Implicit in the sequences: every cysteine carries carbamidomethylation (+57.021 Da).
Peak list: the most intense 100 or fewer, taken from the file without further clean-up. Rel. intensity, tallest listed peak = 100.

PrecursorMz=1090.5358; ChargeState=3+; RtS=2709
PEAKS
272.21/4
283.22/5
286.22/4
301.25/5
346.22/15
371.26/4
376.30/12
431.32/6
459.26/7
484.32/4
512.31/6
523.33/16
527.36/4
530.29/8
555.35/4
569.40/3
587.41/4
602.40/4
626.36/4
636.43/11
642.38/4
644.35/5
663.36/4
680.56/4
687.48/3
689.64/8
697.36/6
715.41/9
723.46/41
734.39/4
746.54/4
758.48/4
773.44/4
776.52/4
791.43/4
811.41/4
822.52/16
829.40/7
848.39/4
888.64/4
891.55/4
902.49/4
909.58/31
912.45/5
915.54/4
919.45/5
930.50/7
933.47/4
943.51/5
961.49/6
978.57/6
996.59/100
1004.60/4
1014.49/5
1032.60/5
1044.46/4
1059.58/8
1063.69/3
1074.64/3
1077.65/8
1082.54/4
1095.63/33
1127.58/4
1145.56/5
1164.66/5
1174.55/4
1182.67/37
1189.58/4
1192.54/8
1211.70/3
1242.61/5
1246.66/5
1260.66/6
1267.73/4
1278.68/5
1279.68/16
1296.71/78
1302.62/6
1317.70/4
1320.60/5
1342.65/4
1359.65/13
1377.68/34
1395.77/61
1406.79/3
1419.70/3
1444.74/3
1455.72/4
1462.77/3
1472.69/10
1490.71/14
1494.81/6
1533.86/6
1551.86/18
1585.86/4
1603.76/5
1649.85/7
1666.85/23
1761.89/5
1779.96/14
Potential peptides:
#1 TEDIAGGANTFDQGIIDGVVNSVSSVSLFGGSR: firm, 99%
Modifications: none
Monoisotopic mass: 3268.5848 Da
Precursor error: +0.2 ppm
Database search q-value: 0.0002
Precursor neutral mass: 3268.586 Da
Order not fixed by the main ion series: T1-D3, F11-D12, G30-R33
Interpreted peaks:
y4	376.30
y5	523.33
y6	636.43
y7	723.46
y8	822.52
y9	909.58
y10	996.59
y11	1095.63
y12	1182.67
y13	1296.71
y14	1395.77
y15	1494.81
y16	1551.86
y16^2+	776.52
y17	1666.85
y18	1779.96
b3	346.22
b4	459.26
b5	530.29
b6	587.41
b7	644.35
b8	715.41
b9	829.40
b10	930.50
b12	1192.54
b13	1320.60
b14	1377.68
b15	1490.71
b16	1603.76
b18^2+	888.64
b27^2+	1317.70
y3-18	301.25
y9-18	891.55
y13-17	1279.68
y16-18	1533.86
y17-17	1649.85
b5-18	512.31
b6-18	569.40
b7-18	626.36
b8-18	697.36
b9-18	811.41
b10-18	912.45
b11-18	1059.58
b12-18	1174.55
b13-18	1302.62
b14-18	1359.65
b15-18	1472.69
b16-18	1585.86
a4	431.32
b11 or y11-18	1077.65

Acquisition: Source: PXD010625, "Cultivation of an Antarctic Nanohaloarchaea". The sample: run type: fraction series; organism: Candidatus Nanohaloarchaeum antarcticus with Halorubrum lacusprofundi (enrichment co-culture); material: cells (whole cell protein extract); extract: SDS-PAGE gel slice, in-gel trypsin digest; fraction: gel slice below 52 kDa. The protease here was trypsin. The instrument used was Orbitrap Fusion Lumos. Expect fragment mass errors of up to 0.5 m/z.